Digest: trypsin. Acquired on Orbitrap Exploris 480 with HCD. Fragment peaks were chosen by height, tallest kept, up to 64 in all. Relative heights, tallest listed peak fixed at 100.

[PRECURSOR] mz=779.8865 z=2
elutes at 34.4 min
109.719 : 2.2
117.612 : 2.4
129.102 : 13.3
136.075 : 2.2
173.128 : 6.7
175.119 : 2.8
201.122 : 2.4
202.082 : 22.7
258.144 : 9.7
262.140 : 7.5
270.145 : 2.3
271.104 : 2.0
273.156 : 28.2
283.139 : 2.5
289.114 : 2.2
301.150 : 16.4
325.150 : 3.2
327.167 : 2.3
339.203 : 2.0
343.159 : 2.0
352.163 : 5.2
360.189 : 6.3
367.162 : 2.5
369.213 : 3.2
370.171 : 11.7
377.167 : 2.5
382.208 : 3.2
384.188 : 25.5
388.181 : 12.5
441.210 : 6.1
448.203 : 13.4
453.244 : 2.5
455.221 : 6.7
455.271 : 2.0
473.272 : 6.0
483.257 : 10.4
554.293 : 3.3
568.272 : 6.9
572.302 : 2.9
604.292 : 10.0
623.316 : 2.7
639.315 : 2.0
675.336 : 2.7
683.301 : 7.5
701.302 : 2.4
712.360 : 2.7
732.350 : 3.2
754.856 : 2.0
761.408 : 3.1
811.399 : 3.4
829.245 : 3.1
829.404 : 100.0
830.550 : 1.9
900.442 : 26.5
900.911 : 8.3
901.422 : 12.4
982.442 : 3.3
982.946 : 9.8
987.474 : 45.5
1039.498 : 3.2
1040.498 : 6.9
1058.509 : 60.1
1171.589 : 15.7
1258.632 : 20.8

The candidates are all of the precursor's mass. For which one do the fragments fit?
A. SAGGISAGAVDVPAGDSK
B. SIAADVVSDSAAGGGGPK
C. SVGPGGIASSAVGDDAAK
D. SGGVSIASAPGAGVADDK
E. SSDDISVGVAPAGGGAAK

The answer is D. Matched b and y ions per candidate: 0 for A, 1 for B, 2 for C, 16 for D and 0 for E.

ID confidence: very strong
Peaks accounted for: 829.404 y9, 1058.509 y12, 987.474 y11, 273.156 a4, 900.442 y10, 202.082 b3, 1258.632 y14, 301.150 b4, 1171.589 y13, 448.203 y4, 129.102 y1-H2O, 388.181 b5, 370.171 b5-H2O, 483.257 b6-H2O, 604.292 y6, 262.140 y2, 1040.498 y12-H2O, 173.128 internal SI-CO, 360.189 a5, 811.399 y9-H2O, 554.293 b7-H2O, 382.208 internal PGAGV, 732.350 y8, 572.302 b7, 712.360 b9-H2O, 675.336 y7, 377.167 y3, 283.139 b4-H2O, 453.244 internal PGAGVA, 201.122 internal SI, 327.167 internal ASAP, 343.159 internal GVAD